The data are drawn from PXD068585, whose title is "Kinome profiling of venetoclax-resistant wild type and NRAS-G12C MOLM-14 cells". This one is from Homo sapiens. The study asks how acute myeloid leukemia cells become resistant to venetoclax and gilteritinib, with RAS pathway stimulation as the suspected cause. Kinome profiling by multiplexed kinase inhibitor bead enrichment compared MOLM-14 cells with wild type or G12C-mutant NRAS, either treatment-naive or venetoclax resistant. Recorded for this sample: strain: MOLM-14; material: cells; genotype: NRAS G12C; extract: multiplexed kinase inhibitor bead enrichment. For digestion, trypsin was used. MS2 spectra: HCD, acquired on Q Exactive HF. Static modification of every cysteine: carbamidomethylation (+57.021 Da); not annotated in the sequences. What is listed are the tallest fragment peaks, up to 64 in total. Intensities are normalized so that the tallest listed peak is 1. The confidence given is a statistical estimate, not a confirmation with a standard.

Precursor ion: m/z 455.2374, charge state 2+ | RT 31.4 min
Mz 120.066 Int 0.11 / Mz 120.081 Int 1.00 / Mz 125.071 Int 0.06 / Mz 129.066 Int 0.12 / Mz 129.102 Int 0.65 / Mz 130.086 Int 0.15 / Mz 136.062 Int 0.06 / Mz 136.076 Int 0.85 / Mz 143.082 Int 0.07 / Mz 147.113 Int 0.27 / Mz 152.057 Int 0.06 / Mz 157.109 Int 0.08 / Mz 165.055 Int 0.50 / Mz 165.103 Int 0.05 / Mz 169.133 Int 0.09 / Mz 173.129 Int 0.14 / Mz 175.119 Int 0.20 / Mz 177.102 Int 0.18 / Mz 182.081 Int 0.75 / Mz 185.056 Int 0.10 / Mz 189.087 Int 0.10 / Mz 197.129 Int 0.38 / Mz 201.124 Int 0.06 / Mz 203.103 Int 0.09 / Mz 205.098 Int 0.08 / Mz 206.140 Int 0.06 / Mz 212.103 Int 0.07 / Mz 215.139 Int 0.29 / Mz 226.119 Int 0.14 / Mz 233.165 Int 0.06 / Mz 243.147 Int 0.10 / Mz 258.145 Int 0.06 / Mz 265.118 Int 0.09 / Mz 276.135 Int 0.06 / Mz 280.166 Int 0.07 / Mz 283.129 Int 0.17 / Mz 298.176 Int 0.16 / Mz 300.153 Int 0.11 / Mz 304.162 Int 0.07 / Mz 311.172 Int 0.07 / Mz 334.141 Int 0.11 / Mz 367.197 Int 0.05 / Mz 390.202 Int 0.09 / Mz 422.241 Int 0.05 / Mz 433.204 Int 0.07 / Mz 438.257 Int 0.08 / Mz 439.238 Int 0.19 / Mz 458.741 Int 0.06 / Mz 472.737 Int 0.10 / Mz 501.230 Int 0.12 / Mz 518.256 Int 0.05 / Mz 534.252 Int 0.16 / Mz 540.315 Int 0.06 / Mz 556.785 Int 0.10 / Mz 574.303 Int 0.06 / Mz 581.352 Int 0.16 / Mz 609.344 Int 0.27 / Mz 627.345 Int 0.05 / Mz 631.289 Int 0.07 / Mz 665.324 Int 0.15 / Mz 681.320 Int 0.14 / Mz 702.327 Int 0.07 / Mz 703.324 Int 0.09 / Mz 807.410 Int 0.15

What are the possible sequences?
KNPVTSTY
Confidence: very likely

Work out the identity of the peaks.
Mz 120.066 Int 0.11 [unassigned] / Mz 120.081 Int 1.00 [unassigned] / Mz 125.071 Int 0.06 [unassigned] / Mz 129.066 Int 0.12 [unassigned] / Mz 129.102 Int 0.65 [unassigned] / Mz 130.086 Int 0.15 [unassigned] / Mz 136.062 Int 0.06 [unassigned] / Mz 136.076 Int 0.85 [imm(Y)] / Mz 143.082 Int 0.07 [unassigned] / Mz 147.113 Int 0.27 [unassigned] / Mz 152.057 Int 0.06 [unassigned] / Mz 157.109 Int 0.08 [unassigned] / Mz 165.055 Int 0.50 [unassigned] / Mz 165.103 Int 0.05 [unassigned] / Mz 169.133 Int 0.09 [unassigned] / Mz 173.129 Int 0.14 [unassigned] / Mz 175.119 Int 0.20 [unassigned] / Mz 177.102 Int 0.18 [unassigned] / Mz 182.081 Int 0.75 [y1] / Mz 185.056 Int 0.10 [unassigned] / Mz 189.087 Int 0.10 [unassigned] / Mz 197.129 Int 0.38 [unassigned] / Mz 201.124 Int 0.06 [unassigned] / Mz 203.103 Int 0.09 [unassigned] / Mz 205.098 Int 0.08 [unassigned] / Mz 206.140 Int 0.06 [unassigned] / Mz 212.103 Int 0.07 [unassigned] / Mz 215.139 Int 0.29 [unassigned] / Mz 226.119 Int 0.14 [b2-NH3] / Mz 233.165 Int 0.06 [unassigned] / Mz 243.147 Int 0.10 [b2] / Mz 258.145 Int 0.06 [unassigned] / Mz 265.118 Int 0.09 [y2-H2O] / Mz 276.135 Int 0.06 [unassigned] / Mz 280.166 Int 0.07 [int. PVT-H2O] / Mz 283.129 Int 0.17 [y2] / Mz 298.176 Int 0.16 [int. PVT] / Mz 300.153 Int 0.11 [unassigned] / Mz 304.162 Int 0.07 [unassigned] / Mz 311.172 Int 0.07 [int. NPV] / Mz 334.141 Int 0.11 [unassigned] / Mz 367.197 Int 0.05 [unassigned] / Mz 390.202 Int 0.09 [unassigned] / Mz 422.241 Int 0.05 [b4-NH3] / Mz 433.204 Int 0.07 [unassigned] / Mz 438.257 Int 0.08 [unassigned] / Mz 439.238 Int 0.19 [unassigned] / Mz 458.741 Int 0.06 [unassigned] / Mz 472.737 Int 0.10 [unassigned] / Mz 501.230 Int 0.12 [unassigned] / Mz 518.256 Int 0.05 [unassigned] / Mz 534.252 Int 0.16 [unassigned] / Mz 540.315 Int 0.06 [b5] / Mz 556.785 Int 0.10 [unassigned] / Mz 574.303 Int 0.06 [unassigned] / Mz 581.352 Int 0.16 [unassigned] / Mz 609.344 Int 0.27 [unassigned] / Mz 627.345 Int 0.05 [b6] / Mz 631.289 Int 0.07 [unassigned] / Mz 665.324 Int 0.15 [unassigned] / Mz 681.320 Int 0.14 [unassigned] / Mz 702.327 Int 0.07 [unassigned] / Mz 703.324 Int 0.09 [unassigned] / Mz 807.410 Int 0.15 [unassigned]

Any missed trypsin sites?
1, after K1.

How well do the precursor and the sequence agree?
Error -0.1 ppm vs. calculated m/z 455.2374.

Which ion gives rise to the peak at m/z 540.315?
m/z 540.315 is identified as b5, representing the first 5 residues (KNPVT), charge 1+.